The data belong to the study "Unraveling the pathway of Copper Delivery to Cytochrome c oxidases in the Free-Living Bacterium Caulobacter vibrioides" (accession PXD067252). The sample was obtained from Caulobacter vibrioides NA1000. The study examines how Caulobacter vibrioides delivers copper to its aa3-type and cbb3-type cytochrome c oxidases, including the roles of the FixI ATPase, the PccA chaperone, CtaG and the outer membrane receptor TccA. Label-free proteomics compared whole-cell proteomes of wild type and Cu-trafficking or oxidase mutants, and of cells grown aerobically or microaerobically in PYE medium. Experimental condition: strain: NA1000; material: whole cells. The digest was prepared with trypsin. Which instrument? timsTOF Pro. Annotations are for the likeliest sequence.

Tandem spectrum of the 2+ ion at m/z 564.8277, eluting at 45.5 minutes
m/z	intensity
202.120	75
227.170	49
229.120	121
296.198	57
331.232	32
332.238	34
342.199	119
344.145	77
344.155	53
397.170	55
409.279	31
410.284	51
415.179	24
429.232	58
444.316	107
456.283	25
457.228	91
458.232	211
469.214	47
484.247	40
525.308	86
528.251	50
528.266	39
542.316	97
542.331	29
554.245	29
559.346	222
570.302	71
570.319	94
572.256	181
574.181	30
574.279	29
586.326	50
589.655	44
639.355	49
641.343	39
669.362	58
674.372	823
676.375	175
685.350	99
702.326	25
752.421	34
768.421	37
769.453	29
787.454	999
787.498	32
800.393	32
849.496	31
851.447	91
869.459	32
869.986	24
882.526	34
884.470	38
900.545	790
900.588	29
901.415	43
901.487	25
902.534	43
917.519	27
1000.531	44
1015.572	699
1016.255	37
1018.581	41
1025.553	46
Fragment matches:
- y3, 331.232
- y4, 444.316
- y5, 559.346
- y6, 674.372
- y7, 787.454
- y8, 900.545
- y9, 1015.572
- b2, 229.120
- b3, 342.199
- b5, 570.319
- b6, 685.350
- y5-NH3, 542.316
- y7-H2O, 769.453
- y8-H2O, 882.526
- int. LDD, 344.145
- int. DLLD, 457.228
Top hit: LDLLDDLIAK - secure, 99%
Modifications: none; Formula: C51H89N11O17; Calculated mass: 1127.6438 Da; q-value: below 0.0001; Source protein: M28-family zinc peptidase (CCNA_03205, A0A0H3CE84); Protein positions: 421-430; Species: Caulobacter vibrioides; Precursor neutral mass: 1127.641 Da; Residues the ladder does not order: I8-K10